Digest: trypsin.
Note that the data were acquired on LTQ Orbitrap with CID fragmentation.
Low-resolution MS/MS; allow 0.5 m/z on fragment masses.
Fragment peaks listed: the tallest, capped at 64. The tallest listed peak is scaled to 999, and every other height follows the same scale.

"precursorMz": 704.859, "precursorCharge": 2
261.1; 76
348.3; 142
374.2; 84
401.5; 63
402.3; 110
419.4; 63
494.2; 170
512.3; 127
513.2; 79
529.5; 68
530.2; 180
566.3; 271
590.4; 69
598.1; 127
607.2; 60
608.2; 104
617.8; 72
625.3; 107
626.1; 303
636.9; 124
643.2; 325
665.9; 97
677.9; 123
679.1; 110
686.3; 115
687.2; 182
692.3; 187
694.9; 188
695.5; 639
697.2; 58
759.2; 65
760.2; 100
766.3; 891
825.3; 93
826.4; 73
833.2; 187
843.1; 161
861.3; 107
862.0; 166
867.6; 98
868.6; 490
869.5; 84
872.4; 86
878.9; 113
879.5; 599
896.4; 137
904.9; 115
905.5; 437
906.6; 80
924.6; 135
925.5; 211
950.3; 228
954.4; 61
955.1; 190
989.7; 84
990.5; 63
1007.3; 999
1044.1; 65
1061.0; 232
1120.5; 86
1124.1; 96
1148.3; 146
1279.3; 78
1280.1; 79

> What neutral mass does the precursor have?
The calculation (m/z − 1.00728) × 2 returns 1407.703 Da.

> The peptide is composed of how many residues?
15 amino acid residues.

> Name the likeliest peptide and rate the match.
SSNLGAIAEFASGGK
Conf.: high, 99%

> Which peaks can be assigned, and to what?
566.3: y6, 766.3: y8, 879.5: y9, 950.3: y10, 1007.3: y11, 1120.5: y12, 617.8: y13²⁺, 402.3: b4, 530.2: b6, 643.2: b7, 843.1: b9, 1148.3: b12, 861.3: y9-H2O, 512.3: b6-H2O, 625.3: b7-H2O, 626.1: b7-NH3, 697.2: b8-NH3, 825.3: b9-H2O, 374.2: a4, 348.3: y7²⁺ or y4